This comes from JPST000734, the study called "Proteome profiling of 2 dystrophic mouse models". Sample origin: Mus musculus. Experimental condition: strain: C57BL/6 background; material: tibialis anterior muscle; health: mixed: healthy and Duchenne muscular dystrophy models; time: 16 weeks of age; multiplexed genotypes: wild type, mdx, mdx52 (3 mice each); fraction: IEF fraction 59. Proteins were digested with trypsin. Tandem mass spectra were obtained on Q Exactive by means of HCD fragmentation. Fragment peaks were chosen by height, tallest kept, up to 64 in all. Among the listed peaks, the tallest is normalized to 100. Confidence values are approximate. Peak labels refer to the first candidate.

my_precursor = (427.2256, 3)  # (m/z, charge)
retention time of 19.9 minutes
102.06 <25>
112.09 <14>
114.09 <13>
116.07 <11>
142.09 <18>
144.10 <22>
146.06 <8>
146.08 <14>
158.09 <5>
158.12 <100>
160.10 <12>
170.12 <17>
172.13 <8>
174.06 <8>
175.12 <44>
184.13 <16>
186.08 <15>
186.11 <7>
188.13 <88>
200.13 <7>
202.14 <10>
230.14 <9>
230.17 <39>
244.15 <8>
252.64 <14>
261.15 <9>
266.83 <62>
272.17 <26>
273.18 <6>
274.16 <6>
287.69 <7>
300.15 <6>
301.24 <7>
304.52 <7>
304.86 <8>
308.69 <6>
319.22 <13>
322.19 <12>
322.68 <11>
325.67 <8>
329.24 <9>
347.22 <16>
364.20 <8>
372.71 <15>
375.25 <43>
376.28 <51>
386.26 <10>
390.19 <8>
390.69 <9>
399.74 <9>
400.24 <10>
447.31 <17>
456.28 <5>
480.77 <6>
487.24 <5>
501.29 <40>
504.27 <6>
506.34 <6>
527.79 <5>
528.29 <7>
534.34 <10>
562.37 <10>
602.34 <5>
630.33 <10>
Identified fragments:
m/z 175.12: y1
m/z 501.29: b3
m/z 230.17: tag ion
m/z 102.06: immonium E
m/z 112.09: immonium R-NH3
m/z 252.64: y3-NH3++
m/z 630.33: b4
m/z 386.26: b2
m/z 329.24: b1
m/z 261.15: y3++
m/z 390.19: y5++
m/z 325.67: y4++
m/z 301.24: a1
m/z 504.27: y3-NH3
m/z 602.34: a4
m/z 158.09: y1-NH3
Interpretation: (+229.16)-VGDEEW(+3.99)RR
Match probability: 0.90
PTMs: a TMT 6/10/11-plex tag on the N-terminus and oxidation to kynurenine on W6 | Molecular formula: C51[13C]4H87N16[15N]O18 | Error: +2.4 ppm | Bond coverage: 6 of 7 | Measured neutral mass: 1278.655 Da